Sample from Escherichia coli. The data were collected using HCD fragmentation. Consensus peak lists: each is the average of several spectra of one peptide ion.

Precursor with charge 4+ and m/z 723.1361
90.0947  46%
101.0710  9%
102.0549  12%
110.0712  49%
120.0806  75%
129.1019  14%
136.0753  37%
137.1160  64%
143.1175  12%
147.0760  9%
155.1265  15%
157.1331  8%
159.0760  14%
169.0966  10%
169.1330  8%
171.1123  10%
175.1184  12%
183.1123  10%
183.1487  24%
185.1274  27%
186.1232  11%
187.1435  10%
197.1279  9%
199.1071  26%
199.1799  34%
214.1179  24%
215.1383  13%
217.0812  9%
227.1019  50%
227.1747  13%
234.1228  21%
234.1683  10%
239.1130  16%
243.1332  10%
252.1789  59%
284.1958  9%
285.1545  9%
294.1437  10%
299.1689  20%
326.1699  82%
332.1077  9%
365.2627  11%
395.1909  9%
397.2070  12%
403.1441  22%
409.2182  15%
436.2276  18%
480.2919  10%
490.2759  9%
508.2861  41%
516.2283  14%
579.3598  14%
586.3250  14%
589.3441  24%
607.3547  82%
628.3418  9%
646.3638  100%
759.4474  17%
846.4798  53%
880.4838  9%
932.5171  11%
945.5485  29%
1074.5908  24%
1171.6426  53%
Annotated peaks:
185.13,y1
299.17,y3
436.23,y4
646.36,y6
759.45,y7
846.48,y8
945.55,y9
1074.59,y10
1171.64,y11
586.33,y11++
227.17,b2
199.18,a2
285.15,internal AVN
326.17,internal PEV
102.05,E immonium
110.07,H immonium
120.08,F immonium
136.08,Y immonium
Assignment: LIK(+8)YSDNGSTLSAVNFPEVSLPLHGGR(+10)
Match confidence: highly likely, 90%
Modifications: a heavy SILAC label on K3 and a heavy SILAC label on R27 | Monoisotopic mass: 2888.5151 Da | Bond coverage: 10 of 26 | Species: Escherichia coli